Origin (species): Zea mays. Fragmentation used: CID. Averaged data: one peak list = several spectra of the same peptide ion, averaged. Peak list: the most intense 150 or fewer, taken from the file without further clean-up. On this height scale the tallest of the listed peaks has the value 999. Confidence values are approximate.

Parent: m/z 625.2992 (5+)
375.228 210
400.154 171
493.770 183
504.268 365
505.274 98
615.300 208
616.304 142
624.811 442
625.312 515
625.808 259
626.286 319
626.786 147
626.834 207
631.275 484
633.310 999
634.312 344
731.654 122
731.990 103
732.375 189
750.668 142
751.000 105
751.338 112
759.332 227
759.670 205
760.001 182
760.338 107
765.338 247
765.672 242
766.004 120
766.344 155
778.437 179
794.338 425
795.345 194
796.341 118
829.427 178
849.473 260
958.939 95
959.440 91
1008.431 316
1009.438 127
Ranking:
* RLDMDYVDVVYC(cam)HRPDASTPVEETVR (high)
Elemental formula: C133H208N38O45S2 | Order not shown by the fragments: R1-D5, V7-D8, Y11-S18, T24-R26
Fragment ions: 375.228 (y(3)), 504.268 (y(4)), 633.310 (y(5)), 732.375 (y(6)), 829.427 (y(7)), 958.939 (y(16)++), 631.275 (b(5)), 794.338 (b(6)), 1008.431 (b(8)), 731.654 (b(18)+++), 615.300 (y(5)-H2O), 766.344 (a(6)), 505.274 (y(4) isotope), 616.304 (y(5)-H2O isotope), 634.312 (y(5) isotope), 731.990 (b(18)+++ isotope), 795.345 (b(6) isotope), 796.341 (b(6) 2nd isotope), 959.440 (y(16)++ isotope), 1009.438 (b(8) isotope)